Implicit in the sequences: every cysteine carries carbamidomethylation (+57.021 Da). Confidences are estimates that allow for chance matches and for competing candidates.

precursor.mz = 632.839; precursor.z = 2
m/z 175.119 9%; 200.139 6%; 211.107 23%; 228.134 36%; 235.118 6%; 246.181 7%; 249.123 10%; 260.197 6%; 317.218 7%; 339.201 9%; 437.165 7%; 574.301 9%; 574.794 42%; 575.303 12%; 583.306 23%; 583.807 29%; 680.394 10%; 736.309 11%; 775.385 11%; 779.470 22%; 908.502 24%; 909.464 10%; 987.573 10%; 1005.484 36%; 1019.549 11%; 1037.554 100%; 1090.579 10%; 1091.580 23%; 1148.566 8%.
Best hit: VQEEVEIVGIK plus a sodium ion in place of a proton (+21.982 Da), site not determined
Conf.: probable
Measured neutral mass: 1263.663 Da
Ion assignments:
m/z 175.119 9% <?>; 200.139 6% <a2>; 211.107 23% <b2-17>; 228.134 36% <b2>; 235.118 6% <?>; 246.181 7% <?>; 249.123 10% <?>; 260.197 6% <y2>; 317.218 7% <y3>; 339.201 9% <?>; 437.165 7% <?>; 574.301 9% <y10-18^2+>; 574.794 42% <y10-17^2+>; 575.303 12% <?>; 583.306 23% <y10^2+>; 583.807 29% <y10^2+ isotope>; 680.394 10% <y6>; 736.309 11% <b6>; 775.385 11% <?>; 779.470 22% <y7>; 908.502 24% <y8>; 909.464 10% <?>; 987.573 10% <?>; 1005.484 36% <b9>; 1019.549 11% <y9-18>; 1037.554 100% <y9>; 1090.579 10% <?>; 1091.580 23% <?>; 1148.566 8% <y10-17>.

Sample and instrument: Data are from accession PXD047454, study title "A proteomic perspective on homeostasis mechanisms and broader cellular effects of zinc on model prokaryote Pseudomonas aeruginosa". The biological source of the sample is Pseudomonas aeruginosa PAO1. Experimental condition: material: cells; medium: M9 minimal medium; time: 16 h (mid-log phase). The proteins had been digested by trypsin. Data acquired on Q Exactive.